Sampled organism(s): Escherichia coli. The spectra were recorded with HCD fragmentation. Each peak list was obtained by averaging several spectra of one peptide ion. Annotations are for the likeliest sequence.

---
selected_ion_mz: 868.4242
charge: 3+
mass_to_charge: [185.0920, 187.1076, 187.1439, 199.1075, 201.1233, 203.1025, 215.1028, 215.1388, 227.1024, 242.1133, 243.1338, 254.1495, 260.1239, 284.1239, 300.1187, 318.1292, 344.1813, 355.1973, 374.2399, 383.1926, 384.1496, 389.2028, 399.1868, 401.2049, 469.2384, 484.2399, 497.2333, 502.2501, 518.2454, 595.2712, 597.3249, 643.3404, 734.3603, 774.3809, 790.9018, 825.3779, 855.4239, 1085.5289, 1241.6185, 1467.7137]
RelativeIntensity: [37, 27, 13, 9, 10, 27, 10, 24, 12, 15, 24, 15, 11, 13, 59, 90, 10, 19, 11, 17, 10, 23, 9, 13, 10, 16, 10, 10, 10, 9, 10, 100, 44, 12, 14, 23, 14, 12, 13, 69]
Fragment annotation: 643.3404: y6; 318.1292: b3; 300.1187: b3-H2O; 185.0920: b2-H2O; 187.1076: internal DV-CO; 203.1025: b2; 243.1338: internal IE; 215.1388: internal TI; 383.1926: internal PEGV; 242.1133: internal TGT-H2O; 401.2049: internal GTIE; 187.1439: internal TI-CO; 284.1239: internal PEG; 227.1024: internal PE; 1085.5289: y20-NH3^2; 774.3809: y7; 260.1239: internal TGT; 374.2399: y3; 344.1813: internal TIE; 384.1496: internal PGDN; 518.2454: b5; 497.2333: internal PGDNI; 215.1028: internal DV; 201.1233: internal VT; 399.1868: b4-H2O; 199.1075: internal PE-CO
Candidate: TTDVTGTIELPEGVEM(cam)VMPGDNIK (prob. 0.80); alternatively none of these (prob. 0.20)